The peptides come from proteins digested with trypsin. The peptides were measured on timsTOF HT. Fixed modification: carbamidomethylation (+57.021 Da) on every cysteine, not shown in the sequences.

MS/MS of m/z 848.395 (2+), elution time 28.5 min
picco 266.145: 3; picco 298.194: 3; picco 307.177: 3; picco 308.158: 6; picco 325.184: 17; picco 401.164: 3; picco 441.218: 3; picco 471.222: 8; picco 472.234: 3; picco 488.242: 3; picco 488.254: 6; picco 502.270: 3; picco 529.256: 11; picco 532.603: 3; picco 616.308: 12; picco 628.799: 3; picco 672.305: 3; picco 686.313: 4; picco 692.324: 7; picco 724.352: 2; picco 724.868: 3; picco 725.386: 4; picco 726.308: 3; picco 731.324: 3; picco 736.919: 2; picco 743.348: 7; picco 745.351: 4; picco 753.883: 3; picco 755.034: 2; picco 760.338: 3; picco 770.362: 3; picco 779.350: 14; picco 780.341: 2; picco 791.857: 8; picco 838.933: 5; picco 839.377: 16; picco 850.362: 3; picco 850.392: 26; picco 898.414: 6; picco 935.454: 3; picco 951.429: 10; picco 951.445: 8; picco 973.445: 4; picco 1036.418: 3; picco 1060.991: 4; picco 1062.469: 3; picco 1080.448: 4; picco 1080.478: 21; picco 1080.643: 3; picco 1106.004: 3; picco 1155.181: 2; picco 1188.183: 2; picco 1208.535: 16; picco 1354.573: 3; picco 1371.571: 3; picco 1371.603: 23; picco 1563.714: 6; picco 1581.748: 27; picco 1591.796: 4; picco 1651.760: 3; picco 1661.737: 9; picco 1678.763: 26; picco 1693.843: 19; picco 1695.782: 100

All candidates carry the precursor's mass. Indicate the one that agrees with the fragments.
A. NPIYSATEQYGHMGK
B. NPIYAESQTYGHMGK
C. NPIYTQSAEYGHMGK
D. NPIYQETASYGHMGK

D
How many b and y ions match? 9 for A, 9 for B, 9 for C and 15 for D.

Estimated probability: 0.99
Fragment ions: 307.18 is b3-H2O | 308.16 is b3-NH3 | 325.18 is b3 | 471.22 is b4-NH3 | 472.23 is y4 | 488.25 is b4 | 502.27 is internal PIYQ | 529.26 is y5 | 616.31 is b5 | 672.31 is b12-H2O^2+ | 686.31 is y12^2+ | 692.32 is y6 | 745.35 is b6 | 779.35 is y7 | 839.38 is parent-H2O^2+ | 850.39 is y8 | 951.43 is y9 | 1062.47 is y10-H2O | 1080.48 is y10 | 1208.54 is y11 | 1354.57 is y12-NH3 | 1371.60 is y12 | 1563.71 is y14-H2O | 1581.75 is y14 | 1695.78 is parent